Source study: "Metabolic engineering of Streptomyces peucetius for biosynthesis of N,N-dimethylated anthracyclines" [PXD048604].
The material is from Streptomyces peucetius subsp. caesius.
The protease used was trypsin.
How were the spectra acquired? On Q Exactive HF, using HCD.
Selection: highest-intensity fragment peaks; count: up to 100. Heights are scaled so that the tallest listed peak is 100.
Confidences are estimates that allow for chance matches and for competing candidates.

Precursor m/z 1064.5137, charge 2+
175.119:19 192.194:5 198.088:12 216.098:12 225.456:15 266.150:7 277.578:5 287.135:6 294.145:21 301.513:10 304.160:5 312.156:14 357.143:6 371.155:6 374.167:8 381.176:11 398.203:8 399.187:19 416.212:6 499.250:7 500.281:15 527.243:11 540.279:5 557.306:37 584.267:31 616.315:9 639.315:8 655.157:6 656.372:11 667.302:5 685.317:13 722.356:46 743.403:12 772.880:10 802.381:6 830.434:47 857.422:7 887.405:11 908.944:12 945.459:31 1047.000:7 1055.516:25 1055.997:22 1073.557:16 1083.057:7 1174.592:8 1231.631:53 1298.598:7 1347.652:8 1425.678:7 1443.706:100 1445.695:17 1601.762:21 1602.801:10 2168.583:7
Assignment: (-17.03)-QTVSQGTPDGTKDSSVGPVER 0.99
Modifications: cyclisation to pyroglutamate on the N-terminus | Formula: C87H142N26O36 | Precursor mass error: +2.3 ppm | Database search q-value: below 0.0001 | Measured neutral mass: 2127.013 Da | Stretches of unproven order: Q1-V3, P8-D9, P18-V19
Ion assignments:
  175.119 y1
  198.088 internal-SQ-18
  216.098 internal-SQ
  287.135 y2-17
  294.145 b3-18
  304.160 y2
  312.156 b3
  371.155 internal-GTPD
  374.167 internal-SQGT
  381.176 b4-18
  399.187 b4
  416.212 internal-TVSQ
  499.250 a5
  500.281 y4
  527.243 b5
  540.279 y5-17
  557.306 y5
  584.267 b6
  616.315 y12(2+)
  656.372 y6
  667.302 b7-18
  685.317 b7
  722.356 y14(2+)
  743.403 y7
  772.880 y15(2+)
  830.434 y8
  908.944 y18(2+)
  945.459 y9
  1055.516 parent-18(2+)
  1055.997 parent-17(2+)
  1073.557 y10
  1174.592 y11
  1231.631 y12
  1298.598 b13
  1425.678 y14-18
  1443.706 y14
  1601.762 y16